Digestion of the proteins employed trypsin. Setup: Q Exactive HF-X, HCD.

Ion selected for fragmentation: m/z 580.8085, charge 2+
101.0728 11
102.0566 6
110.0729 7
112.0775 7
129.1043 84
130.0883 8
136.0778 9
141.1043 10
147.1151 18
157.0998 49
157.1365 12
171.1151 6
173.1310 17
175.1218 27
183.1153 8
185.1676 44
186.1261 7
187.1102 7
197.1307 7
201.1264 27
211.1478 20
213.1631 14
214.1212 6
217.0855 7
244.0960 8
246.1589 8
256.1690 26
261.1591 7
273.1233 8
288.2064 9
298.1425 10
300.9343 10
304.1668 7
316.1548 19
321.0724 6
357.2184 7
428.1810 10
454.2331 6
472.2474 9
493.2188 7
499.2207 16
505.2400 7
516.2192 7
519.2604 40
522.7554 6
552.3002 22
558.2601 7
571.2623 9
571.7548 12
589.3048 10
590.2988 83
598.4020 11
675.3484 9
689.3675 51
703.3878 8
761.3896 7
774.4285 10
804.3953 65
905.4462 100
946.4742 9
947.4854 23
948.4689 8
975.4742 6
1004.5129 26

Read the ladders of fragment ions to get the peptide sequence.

Charge 2+ and m/z 580.8085 put the neutral mass of the precursor at 1159.602 Da.

y ions in order from the C-terminus, measured from water plus a proton (19.018):
y1 175.1218: +156.1040 = R
y2 304.1668: +129.0450 = E
y4 519.2604: +215.0936 = a gap, perhaps N + T, or Q + S
y5 590.2988: +71.0384 = A
y6 689.3675: +99.0687 = V
y7 804.3953: +115.0278 = D
y8 905.4462: +101.0509 = T
y9 1004.5129: +99.0667 = V
The last y ion falls 156.10 short of MH+, which corresponds to a gap, perhaps R, or G + V

b ladder, read from the N-terminal end, beginning with a proton (1.007):
b ion 157.0998: +156.0925 = a gap, perhaps R, or G + V
b ion 256.1690: +99.0692 = V
b ion 357.2184: +101.0494 = T
b ion 472.2474: +115.0290 = D

Result: <156.0925>VTDVA<215.0936>ER, incomplete where a mass is shown.

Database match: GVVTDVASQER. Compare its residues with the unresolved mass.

GV weighs 156.090, for the gap of 156.0925.
SQ weighs 215.091, for the gap of 215.0936.
Its calculated mass is 1159.583 Da, and the precursor gives 1159.602.

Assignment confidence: very strong, 99%
Ions assigned: 101.0728 = Imm-Q, 102.0566 = Imm-E, 129.1043 = a(2), 157.0998 = b(2), 171.1151 = internal VA, 173.1310 = internal VT-28, 175.1218 = y(1), 183.1153 = internal VT-18, 201.1264 = internal VT, 217.0855 = internal TD, 256.1690 = b(3), 298.1425 = internal VTD-18, 304.1668 = y(2), 316.1548 = internal VTD, 357.2184 = b(4), 454.2331 = b(5)-18, 472.2474 = b(5), 519.2604 = y(4), 552.3002 = y(10)(2+), 590.2988 = y(5), 689.3675 = y(6), 804.3953 = y(7), 905.4462 = y(8), 1004.5129 = y(9)